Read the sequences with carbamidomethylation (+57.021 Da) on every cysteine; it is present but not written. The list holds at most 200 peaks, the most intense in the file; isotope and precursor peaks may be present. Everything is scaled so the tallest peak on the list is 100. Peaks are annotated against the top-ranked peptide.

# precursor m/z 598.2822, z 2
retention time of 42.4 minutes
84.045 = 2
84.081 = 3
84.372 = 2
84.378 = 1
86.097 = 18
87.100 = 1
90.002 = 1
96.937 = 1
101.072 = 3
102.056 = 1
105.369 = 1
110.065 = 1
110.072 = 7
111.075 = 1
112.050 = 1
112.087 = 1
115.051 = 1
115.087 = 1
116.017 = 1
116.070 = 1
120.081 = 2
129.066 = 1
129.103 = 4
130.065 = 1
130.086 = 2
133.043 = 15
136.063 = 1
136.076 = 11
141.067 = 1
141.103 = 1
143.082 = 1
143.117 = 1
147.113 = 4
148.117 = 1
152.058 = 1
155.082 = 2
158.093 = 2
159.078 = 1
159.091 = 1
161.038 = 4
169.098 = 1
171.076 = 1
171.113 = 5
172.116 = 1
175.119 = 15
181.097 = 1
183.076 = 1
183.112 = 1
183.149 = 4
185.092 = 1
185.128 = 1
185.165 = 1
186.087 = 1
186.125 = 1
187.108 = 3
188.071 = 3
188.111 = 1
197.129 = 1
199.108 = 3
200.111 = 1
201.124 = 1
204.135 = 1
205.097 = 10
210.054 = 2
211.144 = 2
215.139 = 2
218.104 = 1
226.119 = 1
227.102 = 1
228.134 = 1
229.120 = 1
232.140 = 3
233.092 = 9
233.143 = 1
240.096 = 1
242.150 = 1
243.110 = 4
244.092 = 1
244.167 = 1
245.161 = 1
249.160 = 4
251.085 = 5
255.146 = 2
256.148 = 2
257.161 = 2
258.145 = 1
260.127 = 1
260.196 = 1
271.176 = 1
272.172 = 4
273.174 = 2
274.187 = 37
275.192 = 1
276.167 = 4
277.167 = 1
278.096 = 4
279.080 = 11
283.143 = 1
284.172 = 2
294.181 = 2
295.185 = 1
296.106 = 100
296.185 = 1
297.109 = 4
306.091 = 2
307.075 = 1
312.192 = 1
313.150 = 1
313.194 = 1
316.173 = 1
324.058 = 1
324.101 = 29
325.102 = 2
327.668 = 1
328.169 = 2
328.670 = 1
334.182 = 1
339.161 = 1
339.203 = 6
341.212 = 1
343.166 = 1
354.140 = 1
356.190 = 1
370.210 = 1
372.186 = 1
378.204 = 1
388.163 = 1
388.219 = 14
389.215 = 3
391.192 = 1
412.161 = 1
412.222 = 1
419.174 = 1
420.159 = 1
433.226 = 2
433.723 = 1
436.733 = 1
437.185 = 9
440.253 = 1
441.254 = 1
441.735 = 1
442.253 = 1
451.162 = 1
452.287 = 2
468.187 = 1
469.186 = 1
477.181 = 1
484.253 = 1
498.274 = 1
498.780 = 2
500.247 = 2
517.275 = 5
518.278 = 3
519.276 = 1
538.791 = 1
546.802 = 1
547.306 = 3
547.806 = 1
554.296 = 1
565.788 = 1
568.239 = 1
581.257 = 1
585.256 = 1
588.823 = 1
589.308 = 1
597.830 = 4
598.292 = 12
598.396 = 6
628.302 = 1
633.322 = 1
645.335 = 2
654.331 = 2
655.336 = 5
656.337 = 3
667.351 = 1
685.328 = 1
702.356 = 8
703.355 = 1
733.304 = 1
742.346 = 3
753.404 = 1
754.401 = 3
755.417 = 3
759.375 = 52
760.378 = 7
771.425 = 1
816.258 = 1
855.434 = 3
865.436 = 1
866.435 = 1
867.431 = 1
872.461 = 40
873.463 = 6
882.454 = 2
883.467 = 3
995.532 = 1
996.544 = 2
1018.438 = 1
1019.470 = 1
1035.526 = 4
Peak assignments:
mz,ion
175.119,y1
274.187,y2
389.215,y3
517.275,y4
645.335,y5
702.356,y6
759.375,y7
872.461,y8
436.733,y8++
1035.526,y9
324.101,b2
437.185,b3
158.093,y1-NH3
257.161,y2-NH3
372.186,y3-NH3
500.247,y4-NH3
628.302,y5-NH3
685.328,y6-NH3
343.166,y6-NH3++
742.346,y7-NH3
855.434,y8-NH3
306.091,b2-H2O
419.174,b3-H2O
133.043,a1
296.106,a2
115.051,int. GG
143.117,int. LG-CO
171.113,int. LG
186.087,int. GQ
228.134,int. LGG
243.110,int. GGQ
244.092,int. QD
84.045,Q-NH3 immonium
86.097,L/I immonium
101.072,Q immonium
112.087,R-NH3 immonium
136.076,Y immonium
87.100,L/I immonium isotope
172.116,int. LG isotope
275.192,y2 isotope
297.109,a2 isotope
325.102,b2 isotope
518.278,y4 isotope
703.355,y6 isotope
760.378,y7 isotope
873.463,y8 isotope
Best hit: CYLGGQQDVR (confidence 0.99)
Modifications: only the fixed ones; Elemental formula: C49H78N16O17S; Mass error: +3.9 ppm; Backbone bonds with an ion: 9 of 9; Source protein: SAM50-like protein gop-3 (gop-3, P46576); Organism: Caenorhabditis elegans
Likely interfering peptide: TPIQVHGVEGR, 2+, precursor 596.83. Ions: b2 199.108, y2 232.140, b3 312.192, b4 440.253, y6 654.331, y7 753.404

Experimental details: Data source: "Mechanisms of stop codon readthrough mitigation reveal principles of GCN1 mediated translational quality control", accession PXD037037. Species in the dataset: Caenorhabditis elegans and Homo sapiens. The protein sample was treated with trypsin for digestion. MS2 spectra: HCD, acquired on Q Exactive HF.